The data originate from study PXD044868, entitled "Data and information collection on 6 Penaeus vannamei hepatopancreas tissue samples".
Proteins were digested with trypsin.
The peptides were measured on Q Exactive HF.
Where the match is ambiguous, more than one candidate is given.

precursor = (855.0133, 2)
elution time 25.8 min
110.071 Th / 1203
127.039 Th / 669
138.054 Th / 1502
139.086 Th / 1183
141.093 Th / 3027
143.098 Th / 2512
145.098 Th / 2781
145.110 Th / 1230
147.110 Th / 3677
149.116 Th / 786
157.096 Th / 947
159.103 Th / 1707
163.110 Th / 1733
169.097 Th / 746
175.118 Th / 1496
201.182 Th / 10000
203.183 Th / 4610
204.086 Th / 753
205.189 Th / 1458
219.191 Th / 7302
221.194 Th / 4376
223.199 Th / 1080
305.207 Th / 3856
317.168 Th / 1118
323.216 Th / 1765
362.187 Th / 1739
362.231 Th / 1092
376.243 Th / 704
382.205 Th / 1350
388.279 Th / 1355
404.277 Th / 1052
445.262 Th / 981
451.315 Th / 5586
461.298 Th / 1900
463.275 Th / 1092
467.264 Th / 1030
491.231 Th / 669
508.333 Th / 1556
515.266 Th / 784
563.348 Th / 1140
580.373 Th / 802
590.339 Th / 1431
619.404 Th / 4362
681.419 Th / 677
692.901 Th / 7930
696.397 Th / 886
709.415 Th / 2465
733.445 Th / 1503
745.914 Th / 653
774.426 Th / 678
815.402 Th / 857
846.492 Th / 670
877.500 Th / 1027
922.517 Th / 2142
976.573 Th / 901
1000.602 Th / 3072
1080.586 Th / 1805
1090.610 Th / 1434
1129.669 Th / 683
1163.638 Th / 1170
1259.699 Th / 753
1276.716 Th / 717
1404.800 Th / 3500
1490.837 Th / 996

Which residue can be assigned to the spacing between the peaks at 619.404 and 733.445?
The difference is 114.041, which corresponds to asparagine (N), residue mass 114.043.

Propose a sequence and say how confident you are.
FK(itraq8)EPAVNPAK(itraq8), probability 0.99

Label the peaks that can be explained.
451.315 y1; 619.404 y3; 733.445 y4; 1000.602 y7; 580.373 b2; 709.415 b3; 877.500 b5; 976.573 b6; 1090.610 b7; 563.348 b2-NH3; 681.419 a3; 846.492 precursor-NH3²⁺